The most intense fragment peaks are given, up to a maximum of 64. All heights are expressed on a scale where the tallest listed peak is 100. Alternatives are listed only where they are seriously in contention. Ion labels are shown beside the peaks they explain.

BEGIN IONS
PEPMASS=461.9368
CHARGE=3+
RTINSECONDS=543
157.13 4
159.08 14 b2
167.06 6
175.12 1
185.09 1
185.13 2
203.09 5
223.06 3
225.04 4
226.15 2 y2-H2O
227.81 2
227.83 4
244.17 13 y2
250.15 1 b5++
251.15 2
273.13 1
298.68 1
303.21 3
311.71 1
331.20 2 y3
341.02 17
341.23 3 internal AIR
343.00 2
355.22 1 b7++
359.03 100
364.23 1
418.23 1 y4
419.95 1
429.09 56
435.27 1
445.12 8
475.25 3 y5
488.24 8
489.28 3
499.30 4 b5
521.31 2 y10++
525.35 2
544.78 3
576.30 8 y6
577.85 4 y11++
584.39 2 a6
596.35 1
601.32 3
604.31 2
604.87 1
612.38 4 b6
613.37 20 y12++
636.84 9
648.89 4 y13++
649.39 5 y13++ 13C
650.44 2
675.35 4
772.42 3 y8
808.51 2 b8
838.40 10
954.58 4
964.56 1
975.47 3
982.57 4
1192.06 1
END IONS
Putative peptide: SAAIRIPVTGSSPK
Estimated confidence: firm
Molecular formula: C60H106N18O19; Error: +0.3 ppm; Neutral mass: 1382.789 Da; Stretches of unproven order: P13-K14
Further peaks fit a co-eluting peptide: IALLHYADGEKR (3+), giving y1 175.12, b2 185.13, y2 303.21, y4 489.28, y5 604.31, y6 675.35, y7 838.40, y8 975.47

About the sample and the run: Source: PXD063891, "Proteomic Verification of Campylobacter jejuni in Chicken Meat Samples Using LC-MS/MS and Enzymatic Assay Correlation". Proteins were cut into peptides with trypsin. These spectra were measured on Orbitrap Exploris 240.